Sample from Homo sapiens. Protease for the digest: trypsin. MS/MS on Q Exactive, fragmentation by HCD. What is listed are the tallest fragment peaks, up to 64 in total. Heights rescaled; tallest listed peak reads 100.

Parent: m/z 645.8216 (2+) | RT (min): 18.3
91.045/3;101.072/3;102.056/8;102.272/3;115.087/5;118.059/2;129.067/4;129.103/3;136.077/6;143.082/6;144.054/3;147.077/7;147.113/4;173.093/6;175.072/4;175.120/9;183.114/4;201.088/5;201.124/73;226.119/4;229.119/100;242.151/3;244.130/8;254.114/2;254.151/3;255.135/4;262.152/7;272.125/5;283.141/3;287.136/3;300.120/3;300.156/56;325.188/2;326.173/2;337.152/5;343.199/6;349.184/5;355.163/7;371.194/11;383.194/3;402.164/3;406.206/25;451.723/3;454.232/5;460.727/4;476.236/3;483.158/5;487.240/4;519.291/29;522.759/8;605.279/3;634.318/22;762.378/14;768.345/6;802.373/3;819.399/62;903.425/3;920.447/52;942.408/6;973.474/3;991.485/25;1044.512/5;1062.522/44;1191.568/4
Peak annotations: 175.120 y1+, 262.152 y2+, 349.184 y3+, 406.206 y4+, 519.291 y5+, 634.318 y6+, 762.378 y7+, 819.399 y8+, 920.447 y9+, 460.727 y9++, 991.485 y10+, 1062.522 y11+, 1191.568 y12+, 229.119 b2+, 300.156 b3+, 371.194 b4+, 802.373 y8-NH3+, 903.425 y9-NH3+, 451.723 y9-H2O++, 973.474 y10-H2O+, 487.240 y10-H2O++, 1044.512 y11-H2O+, 522.759 y11-H2O++, 454.232 b5-H2O+, 201.124 a2+, 343.199 a4+, 115.087 int(AA-CO), 143.082 int(AA), 147.077 int(SS-CO), 173.093 int(AT), 175.072 int(SS), 201.088 int(EA), 226.119 int(AAT-H2O), 244.130 int(AAT), 254.114 int(EAA-H2O), 272.125 int(EAA), 287.136 int(TGQ), 402.164 int(TGQD), 101.072 Imm-Q, 102.056 Imm-E
Best candidate: VEAATGQDLGSSR
Assignment confidence: firm, 99%
Modifications: none
Calculated monoisotopic mass: 1289.6212 Da
Mass error: +5.8 ppm
Explained intensity: 88%
Source protein: UV-stimulated scaffold protein A (UVSSA, Q2YD98)
Protein positions: 631-643
Observed mass: 1289.629 Da